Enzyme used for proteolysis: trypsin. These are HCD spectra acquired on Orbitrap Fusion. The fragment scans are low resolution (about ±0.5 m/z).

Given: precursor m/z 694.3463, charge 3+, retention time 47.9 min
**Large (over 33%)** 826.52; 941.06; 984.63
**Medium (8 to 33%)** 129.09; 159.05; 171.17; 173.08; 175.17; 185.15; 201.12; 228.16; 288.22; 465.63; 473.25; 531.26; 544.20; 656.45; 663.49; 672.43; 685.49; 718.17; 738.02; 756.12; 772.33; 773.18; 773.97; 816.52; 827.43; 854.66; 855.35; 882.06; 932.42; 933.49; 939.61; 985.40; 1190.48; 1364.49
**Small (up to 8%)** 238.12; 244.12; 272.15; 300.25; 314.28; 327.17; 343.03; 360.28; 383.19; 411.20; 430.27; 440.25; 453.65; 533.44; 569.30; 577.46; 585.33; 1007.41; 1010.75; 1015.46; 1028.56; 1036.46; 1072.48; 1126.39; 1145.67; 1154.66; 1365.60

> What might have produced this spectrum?
1) ISGDYAYGWLRTETGVHR - 0.99

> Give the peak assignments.
m/z 159.05: W immonium
m/z 173.08: a2
m/z 175.17: y1
m/z 201.12: b2
m/z 411.20: y3
m/z 569.30: y5
m/z 656.45: y11 2+
m/z 738.02: y12 2+
m/z 855.35: y14 2+
m/z 941.06: y16 2+
m/z 984.63: y17 2+
m/z 1126.39: b10

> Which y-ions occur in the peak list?
y1, y3, y5, y11, y12, y14, y16 and y17.